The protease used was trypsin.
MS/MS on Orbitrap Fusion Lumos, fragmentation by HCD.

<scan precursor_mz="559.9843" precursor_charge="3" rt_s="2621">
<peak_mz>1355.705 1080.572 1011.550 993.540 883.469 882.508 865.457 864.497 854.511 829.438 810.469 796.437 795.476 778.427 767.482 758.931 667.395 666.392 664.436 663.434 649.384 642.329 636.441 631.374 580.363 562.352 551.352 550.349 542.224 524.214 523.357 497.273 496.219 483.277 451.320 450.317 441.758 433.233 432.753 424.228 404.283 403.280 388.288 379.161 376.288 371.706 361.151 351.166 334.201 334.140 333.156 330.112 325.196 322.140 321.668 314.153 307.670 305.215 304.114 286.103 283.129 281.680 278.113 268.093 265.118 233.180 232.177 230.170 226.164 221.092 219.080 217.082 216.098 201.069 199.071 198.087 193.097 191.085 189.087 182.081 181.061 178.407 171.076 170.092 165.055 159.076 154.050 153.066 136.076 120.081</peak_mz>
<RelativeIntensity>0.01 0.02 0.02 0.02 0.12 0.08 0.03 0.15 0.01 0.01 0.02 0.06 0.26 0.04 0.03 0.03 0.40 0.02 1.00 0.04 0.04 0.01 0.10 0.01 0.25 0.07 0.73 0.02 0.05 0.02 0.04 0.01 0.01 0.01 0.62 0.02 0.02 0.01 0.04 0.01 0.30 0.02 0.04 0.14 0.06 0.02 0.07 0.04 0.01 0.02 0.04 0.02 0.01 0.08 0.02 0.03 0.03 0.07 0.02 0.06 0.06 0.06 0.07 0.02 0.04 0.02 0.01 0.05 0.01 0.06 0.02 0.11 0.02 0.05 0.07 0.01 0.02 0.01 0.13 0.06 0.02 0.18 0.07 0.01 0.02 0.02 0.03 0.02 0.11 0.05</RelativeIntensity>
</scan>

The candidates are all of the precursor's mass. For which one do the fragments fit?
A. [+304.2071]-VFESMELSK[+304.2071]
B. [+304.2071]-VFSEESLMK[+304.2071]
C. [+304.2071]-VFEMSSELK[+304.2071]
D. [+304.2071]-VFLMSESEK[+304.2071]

D

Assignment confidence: 99%
Peak identities: 120.08 is imm(F) | 189.09 is int. SE-CO | 191.09 is int. MS-CO | 199.07 is int. SE-H2O | 201.07 is int. MS-H2O | 217.08 is int. SE | 219.08 is int. MS | 226.16 is y1²⁺ | 281.68 is y2-H2O²⁺ | 286.10 is int. SES-H2O | 304.11 is int. SES | 305.22 is whole tag | 325.20 is y3-H2O²⁺ | 334.20 is y3²⁺ | 376.29 is a1 | 404.28 is b1 | 433.23 is y5-H2O²⁺ | 451.32 is y1 | 523.36 is a2 | 551.35 is b2 | 562.35 is y2-H2O | 580.36 is y2 | 636.44 is a3 | 649.38 is y3-H2O | 664.44 is b3 | 667.40 is y3 | 767.48 is a4 | 778.43 is y4-H2O | 795.48 is b4 | 796.44 is y4 | 854.51 is a5 | 864.50 is b5-H2O | 865.46 is y5-H2O | 882.51 is b5 | 883.47 is y5 | 993.54 is b6-H2O | 1011.55 is b6 | 1080.57 is b7-H2O